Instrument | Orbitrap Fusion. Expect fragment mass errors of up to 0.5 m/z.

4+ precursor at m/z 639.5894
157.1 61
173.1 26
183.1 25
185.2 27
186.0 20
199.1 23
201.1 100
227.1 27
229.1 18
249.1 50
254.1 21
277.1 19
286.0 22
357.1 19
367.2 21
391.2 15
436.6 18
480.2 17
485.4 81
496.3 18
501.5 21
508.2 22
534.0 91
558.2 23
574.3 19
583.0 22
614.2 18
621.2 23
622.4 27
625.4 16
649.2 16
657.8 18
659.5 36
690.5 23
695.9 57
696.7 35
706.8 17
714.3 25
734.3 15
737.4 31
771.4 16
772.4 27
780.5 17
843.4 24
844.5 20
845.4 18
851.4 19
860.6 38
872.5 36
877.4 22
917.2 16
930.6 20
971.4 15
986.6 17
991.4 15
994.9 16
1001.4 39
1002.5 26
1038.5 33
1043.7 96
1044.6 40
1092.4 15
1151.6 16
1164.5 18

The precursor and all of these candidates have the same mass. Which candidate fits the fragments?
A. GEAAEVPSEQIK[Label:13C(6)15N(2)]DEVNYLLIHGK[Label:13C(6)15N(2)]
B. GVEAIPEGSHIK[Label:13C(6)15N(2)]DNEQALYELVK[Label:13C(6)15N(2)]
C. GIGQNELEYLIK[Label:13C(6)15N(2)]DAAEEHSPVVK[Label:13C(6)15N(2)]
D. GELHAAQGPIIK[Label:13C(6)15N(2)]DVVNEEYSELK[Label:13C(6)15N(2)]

B, sequence GVEAIPEGSHIK[Label:13C(6)15N(2)]DNEQALYELVK[Label:13C(6)15N(2)].

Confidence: 0.99
Fragment annotation:
mz,ion
157.1,b2
254.1,y2
286.0,b3
357.1,b4
367.2,y3
496.3,y4
614.2,b12²⁺
659.5,y5
772.4,y6
843.4,y7
930.6,y16²⁺
971.4,y8
994.9,y17²⁺
1043.7,y18²⁺
1151.6,b21²⁺